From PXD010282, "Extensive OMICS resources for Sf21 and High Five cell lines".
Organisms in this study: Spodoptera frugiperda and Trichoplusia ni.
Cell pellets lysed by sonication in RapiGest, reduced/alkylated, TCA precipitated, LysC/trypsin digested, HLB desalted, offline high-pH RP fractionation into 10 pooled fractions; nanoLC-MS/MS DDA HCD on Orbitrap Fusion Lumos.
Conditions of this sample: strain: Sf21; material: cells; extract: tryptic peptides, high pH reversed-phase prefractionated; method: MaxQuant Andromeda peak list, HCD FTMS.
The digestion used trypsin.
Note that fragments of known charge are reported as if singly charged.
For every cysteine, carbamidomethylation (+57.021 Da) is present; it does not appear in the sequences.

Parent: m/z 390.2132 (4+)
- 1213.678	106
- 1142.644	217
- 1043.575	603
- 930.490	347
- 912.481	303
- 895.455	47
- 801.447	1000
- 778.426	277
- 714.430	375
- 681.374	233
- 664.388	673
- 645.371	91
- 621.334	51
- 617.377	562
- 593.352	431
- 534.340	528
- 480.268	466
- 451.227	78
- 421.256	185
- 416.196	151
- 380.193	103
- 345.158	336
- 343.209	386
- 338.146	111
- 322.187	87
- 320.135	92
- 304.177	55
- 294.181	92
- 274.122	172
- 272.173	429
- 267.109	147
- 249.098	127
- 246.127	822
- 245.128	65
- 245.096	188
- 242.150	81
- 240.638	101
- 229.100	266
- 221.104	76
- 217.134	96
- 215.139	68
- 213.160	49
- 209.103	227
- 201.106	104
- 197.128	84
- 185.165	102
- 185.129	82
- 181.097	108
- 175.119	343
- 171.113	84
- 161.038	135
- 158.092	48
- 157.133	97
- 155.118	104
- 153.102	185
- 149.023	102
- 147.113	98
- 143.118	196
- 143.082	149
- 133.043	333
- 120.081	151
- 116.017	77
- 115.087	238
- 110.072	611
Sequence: CLAAVLEHALHAPR, 0.99
Formula: C68H112N22O18S
Monoisotopic mass: 1556.8246 Da
Precursor mass error: -0.6 ppm
Cleavages seen: 12 of 13
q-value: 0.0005
Measured neutral mass: 1556.824 Da
Stretches of unproven order: C1-L2
Explained peaks:
- 110.072: Imm-H
- 115.087: AA-28 internal
- 133.043: a1
- 143.082: AA internal
- 143.118: AV-28 internal
- 157.133: LA-28 internal
- 158.092: y1-17
- 171.113: AV internal
- 175.119: y1
- 185.129: LA internal
- 185.165: VL-28 internal
- 209.103: HA internal
- 213.160: VL internal
- 240.638: y4^2
- 242.150: AAV internal
- 246.127: a2
- 249.098: EH-18 internal
- 267.109: EH internal
- 272.173: y2
- 274.122: b2
- 304.177: y11^4
- 320.135: EHA-18 internal
- 322.187: HAL internal
- 338.146: EHA internal
- 343.209: y3
- 345.158: b3
- 380.193: LEH internal
- 416.196: b4
- 451.227: LEHA internal
- 480.268: y4
- 593.352: y5
- 664.388: y6
- 801.447: y7
- 912.481: y8-18
- 930.490: y8
- 1043.575: y9
- 1142.644: y10
- 1213.678: y11